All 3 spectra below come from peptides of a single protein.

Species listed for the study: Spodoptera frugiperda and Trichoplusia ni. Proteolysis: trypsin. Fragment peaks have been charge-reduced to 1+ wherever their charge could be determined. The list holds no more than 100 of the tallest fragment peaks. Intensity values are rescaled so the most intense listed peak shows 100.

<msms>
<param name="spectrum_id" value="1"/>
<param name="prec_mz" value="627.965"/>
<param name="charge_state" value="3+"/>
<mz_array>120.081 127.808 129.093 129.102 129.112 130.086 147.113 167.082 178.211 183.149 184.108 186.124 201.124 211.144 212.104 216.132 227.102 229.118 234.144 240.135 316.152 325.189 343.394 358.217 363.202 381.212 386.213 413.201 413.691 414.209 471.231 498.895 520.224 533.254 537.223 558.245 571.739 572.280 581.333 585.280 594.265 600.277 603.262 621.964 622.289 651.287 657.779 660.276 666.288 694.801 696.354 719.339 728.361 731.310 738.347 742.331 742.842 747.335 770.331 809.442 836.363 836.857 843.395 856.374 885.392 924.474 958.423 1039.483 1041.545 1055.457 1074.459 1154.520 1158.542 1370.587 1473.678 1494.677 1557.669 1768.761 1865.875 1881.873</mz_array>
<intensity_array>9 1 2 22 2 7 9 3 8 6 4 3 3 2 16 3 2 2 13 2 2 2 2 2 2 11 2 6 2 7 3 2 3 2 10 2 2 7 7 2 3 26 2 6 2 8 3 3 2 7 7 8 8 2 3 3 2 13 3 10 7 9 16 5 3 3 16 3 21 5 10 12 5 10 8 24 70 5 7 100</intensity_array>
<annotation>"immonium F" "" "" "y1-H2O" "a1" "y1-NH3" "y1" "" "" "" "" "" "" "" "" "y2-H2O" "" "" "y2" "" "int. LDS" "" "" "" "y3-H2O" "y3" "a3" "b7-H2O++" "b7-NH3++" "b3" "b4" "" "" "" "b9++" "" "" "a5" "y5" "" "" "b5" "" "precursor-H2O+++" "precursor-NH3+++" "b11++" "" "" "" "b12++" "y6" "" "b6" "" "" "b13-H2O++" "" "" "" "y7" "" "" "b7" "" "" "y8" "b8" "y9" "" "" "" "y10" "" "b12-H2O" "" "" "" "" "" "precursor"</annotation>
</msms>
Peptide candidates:
- REQGEKDDDLDSIFSK	99%

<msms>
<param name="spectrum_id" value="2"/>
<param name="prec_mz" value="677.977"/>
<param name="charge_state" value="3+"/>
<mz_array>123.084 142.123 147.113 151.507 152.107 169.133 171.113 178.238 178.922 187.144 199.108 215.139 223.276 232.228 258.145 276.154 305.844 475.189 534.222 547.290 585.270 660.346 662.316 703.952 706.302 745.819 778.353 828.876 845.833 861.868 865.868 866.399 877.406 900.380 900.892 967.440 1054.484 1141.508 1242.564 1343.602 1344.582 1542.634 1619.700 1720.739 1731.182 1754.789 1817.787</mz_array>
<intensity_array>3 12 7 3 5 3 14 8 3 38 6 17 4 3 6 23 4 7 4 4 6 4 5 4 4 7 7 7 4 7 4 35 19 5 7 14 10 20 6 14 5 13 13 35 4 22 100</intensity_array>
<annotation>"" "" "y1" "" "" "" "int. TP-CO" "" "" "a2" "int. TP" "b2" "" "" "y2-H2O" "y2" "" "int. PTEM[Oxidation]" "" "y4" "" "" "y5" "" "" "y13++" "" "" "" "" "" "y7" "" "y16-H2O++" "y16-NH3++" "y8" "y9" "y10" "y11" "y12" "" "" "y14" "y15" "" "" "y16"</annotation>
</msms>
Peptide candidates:
- LTPTEM[Oxidation]TTSSTGFDRDEK	99%

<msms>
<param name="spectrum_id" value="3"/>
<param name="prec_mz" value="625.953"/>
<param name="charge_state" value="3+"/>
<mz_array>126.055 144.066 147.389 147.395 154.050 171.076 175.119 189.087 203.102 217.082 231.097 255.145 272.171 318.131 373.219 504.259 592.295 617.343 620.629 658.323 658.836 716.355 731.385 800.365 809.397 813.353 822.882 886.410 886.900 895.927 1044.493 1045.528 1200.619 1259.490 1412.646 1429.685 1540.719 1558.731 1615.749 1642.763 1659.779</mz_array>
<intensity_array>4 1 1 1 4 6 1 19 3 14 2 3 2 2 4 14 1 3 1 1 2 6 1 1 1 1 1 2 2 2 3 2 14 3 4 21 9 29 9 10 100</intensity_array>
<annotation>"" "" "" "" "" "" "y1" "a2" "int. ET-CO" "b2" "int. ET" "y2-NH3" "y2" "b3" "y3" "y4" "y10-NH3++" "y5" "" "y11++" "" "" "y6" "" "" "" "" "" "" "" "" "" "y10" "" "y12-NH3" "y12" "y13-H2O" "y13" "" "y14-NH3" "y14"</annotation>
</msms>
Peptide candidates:
- SETENDRPSENIMTPR	99%

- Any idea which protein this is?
  Chromodomain-helicase-DNA-binding protein 7 (LOC113501251, A0A7E5WBN9, Trichoplusia ni).